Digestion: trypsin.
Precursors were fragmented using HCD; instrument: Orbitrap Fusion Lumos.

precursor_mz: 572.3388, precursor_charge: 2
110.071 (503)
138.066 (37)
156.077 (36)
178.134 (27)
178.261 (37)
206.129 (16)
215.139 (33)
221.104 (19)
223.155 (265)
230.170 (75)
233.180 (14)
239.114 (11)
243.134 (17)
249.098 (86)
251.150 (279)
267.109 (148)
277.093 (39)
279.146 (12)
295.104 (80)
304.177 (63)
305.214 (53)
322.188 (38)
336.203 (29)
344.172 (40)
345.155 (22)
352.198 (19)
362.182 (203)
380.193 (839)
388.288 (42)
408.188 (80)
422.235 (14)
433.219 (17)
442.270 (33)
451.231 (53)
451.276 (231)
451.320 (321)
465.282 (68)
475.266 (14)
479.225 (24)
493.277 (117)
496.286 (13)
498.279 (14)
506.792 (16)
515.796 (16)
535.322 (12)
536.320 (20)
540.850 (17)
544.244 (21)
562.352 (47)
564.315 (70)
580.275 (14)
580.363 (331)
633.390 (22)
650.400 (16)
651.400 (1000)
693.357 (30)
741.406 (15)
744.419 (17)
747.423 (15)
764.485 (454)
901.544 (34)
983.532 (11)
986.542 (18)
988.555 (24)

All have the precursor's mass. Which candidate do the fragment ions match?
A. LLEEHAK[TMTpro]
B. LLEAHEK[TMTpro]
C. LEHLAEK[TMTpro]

Option C, LEHLAEK[TMTpro]. Totals of matched b and y ions: 3 for A, 5 for B and 12 for C.

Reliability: secure, 99%
Fragment ions:
- 451.320: y1
- 580.363: y2
- 651.400: y3
- 764.485: y4
- 901.544: y5
- 451.276: y5²⁺
- 515.796: y6²⁺
- 243.134: b2
- 380.193: b3
- 493.277: b4
- 564.315: b5
- 693.357: b6
- 562.352: y2-H2O
- 633.390: y3-H2O
- 442.270: y5-H2O²⁺
- 506.792: y6-H2O²⁺
- 362.182: b3-H2O
- 475.266: b4-H2O
- 215.139: a2
- 352.198: a3
- 465.282: a4
- 536.320: a5
- 223.155: int HL-CO
- 239.114: int EH-CO
- 249.098: int EH-H2O
- 251.150: int HL
- 267.109: int EH
- 322.188: int HLA
- 451.231: int EHLA
- 110.071: imm(H)
- 305.214: cleaved tag